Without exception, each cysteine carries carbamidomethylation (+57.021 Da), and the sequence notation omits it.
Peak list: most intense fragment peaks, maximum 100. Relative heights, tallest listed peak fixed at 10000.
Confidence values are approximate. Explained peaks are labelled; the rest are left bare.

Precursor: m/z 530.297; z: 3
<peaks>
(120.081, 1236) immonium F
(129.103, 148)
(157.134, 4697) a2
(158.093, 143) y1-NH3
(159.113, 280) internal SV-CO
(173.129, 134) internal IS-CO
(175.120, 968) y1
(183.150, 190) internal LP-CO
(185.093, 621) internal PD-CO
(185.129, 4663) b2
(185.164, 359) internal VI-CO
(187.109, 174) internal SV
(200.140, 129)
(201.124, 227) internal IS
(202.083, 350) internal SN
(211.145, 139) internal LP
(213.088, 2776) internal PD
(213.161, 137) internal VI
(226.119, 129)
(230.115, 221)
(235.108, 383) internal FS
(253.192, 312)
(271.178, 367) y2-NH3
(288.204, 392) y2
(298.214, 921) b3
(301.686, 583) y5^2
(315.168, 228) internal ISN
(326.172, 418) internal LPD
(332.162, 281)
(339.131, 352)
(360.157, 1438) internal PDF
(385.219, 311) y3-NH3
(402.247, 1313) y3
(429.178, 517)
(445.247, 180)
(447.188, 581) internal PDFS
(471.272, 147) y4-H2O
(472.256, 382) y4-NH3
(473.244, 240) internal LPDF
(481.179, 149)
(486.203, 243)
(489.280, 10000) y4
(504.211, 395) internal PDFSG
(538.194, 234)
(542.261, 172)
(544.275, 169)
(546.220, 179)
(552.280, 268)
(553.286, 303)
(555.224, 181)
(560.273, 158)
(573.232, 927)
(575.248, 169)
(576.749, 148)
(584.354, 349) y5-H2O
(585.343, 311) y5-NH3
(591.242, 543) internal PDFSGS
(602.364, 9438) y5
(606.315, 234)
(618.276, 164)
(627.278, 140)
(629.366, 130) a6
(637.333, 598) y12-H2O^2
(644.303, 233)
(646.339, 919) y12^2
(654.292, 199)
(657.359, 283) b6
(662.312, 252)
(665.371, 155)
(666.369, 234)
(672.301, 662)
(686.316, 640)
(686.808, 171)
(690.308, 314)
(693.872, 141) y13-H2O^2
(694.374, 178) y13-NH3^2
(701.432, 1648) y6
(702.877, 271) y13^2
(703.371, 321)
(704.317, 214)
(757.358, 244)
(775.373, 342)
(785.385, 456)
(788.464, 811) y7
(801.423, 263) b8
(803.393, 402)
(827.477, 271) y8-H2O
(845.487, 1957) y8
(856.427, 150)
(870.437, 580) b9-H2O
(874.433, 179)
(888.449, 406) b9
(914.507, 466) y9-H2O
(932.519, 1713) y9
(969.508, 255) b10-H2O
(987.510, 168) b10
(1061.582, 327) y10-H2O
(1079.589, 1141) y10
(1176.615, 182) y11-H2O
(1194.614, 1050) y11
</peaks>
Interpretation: AILPDFSGSVISNIR (confidence 0.99)
Modifications: none
Molecular formula: C71H117N19O22
Theoretical neutral mass: 1587.8621 Da
Cleavages seen: 13 of 14
From protein: Probable methyltransferase-like protein 25 (METTL25, Q8N6Q8)
Position in protein: 276-290
Species: Homo sapiens
Order taken from the database: A1-I2

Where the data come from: Sample from Homo sapiens. Peptide fragmentation: HCD.